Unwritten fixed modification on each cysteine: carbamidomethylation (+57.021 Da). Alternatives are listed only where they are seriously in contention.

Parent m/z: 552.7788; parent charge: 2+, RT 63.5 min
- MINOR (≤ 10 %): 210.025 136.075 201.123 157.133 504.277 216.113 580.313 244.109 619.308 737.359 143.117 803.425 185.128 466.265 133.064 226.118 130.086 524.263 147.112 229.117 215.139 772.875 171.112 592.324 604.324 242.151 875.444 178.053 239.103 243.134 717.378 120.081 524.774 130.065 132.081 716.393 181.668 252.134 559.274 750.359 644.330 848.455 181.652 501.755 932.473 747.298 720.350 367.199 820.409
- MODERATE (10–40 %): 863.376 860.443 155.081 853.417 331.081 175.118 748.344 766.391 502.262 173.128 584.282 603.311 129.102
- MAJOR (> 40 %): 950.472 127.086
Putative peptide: GPPSWNVGYK - secure
Chemical formula: C52H73N13O14
Theoretical neutral mass: 1103.5400 Da
Backbone bonds with an ion: 8 of 9
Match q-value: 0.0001
Protein: Signal peptidase I (lepB, P9WKA1)
Location: 134-143
Species: Mycobacterium tuberculosis
Measured neutral mass: 1103.543 Da
Residues whose order the peaks leave open: G8-Y9
Labelled peaks: 950.472: y(8), 127.086: a(2), 155.081: b(2), 853.417: y(7), 766.391: y(6), 584.282: int(PSWNV), 129.102: y(1)-H2O, 136.075: immonium Y, 580.313: y(5), 466.265: y(4), 130.086: y(1)-NH3, 524.263: y(9)^2, 147.112: y(1), 252.134: b(3), 932.473: y(8)-H2O, 720.350: b(7)-H2O, 367.199: y(3)

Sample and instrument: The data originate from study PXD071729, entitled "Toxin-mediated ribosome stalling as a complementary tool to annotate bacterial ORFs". In terms of species, the sample is from Mycobacterium tuberculosis H37Rv. enzyme=trypsin. Data were collected on Orbitrap Eclipse.